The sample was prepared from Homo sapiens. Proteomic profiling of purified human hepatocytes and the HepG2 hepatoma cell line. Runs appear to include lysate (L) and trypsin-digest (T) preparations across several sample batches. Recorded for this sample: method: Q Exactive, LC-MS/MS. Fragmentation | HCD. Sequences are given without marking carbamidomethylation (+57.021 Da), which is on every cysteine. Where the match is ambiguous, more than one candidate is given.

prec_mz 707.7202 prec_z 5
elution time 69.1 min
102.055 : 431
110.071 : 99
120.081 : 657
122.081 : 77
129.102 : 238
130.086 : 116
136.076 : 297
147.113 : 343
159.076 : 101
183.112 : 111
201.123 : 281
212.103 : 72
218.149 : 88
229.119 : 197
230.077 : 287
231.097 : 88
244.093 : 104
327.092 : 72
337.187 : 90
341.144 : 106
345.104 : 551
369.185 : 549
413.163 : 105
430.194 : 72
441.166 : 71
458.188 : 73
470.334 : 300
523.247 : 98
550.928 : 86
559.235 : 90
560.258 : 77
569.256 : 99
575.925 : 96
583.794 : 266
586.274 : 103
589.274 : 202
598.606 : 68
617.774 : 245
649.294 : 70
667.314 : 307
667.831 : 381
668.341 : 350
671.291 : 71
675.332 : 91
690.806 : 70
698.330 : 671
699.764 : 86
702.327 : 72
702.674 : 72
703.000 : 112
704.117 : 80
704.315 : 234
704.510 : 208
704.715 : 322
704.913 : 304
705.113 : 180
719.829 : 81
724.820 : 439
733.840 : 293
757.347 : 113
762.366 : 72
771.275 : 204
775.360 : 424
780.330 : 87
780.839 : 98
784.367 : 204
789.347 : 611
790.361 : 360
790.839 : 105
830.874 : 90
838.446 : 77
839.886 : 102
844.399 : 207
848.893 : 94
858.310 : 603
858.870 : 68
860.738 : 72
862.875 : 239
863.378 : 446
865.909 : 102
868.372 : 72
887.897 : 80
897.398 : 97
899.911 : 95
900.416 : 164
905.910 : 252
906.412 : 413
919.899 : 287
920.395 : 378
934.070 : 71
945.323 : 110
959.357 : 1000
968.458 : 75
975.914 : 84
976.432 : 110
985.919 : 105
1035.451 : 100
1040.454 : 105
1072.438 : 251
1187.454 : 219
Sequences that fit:
- PGGEEVLREQAGGDATENFEDVGHSTDAREM[+15.9949]SK: confident, 99%
Elemental formula: C143H224N44O59S
Calculated mass: 3533.5601 Da
Backbone bonds with an ion: 18 of 32
Protein's organism: Homo sapiens
Observed mass: 3533.565 Da
Order not fixed by the main ion series: P1-G3, E5-V6, L7-R8, E9-A11, G12-D14, S25-D27, A28-S32
Fragment matches: y1 (147.11), y6^2 (369.19), y9 (1040.45), y10^2 (589.27), y11^2 (617.77), y12^2 (667.31), y13^2 (724.82), y14^2 (789.35), y15^2 (862.88), y16^2 (919.90), b3 (212.10), b4 (341.14), b6 (569.26), b8 (838.45), b11^2 (583.79), b14^2 (698.33), b15^2 (733.84), b16^2 (784.37), b17^2 (848.89), b18^2 (905.91), y1-H2O (129.10), y1-NH3 (130.09), y5-NH3 (649.29), y6-CH4SO^2 (337.19), y14-CH4SO^2 (757.35), y14-H2O^2 (780.33), y14-NH3^2 (780.84), y16-CH4SO^2 (887.90), y17-NH3^2 (975.91), b16-H2O^2 (775.36), b17-H2O^2 (839.89), b18-NH3^2 (897.40), b20-NH3^2 (1035.45), p-H2O^5 (704.12), p-NH3^5 (704.32), internal-GGD (230.08), internal-GGE (244.09), immonium E (102.06), immonium H (110.07), immonium F (120.08), p-NH3^5 13C (704.51), p-NH3^5 13C2 (704.72), p-NH3^5 13C3 (704.91), y15^2 13C (863.38), b18^2 13C (906.41), y16^2 13C (920.40)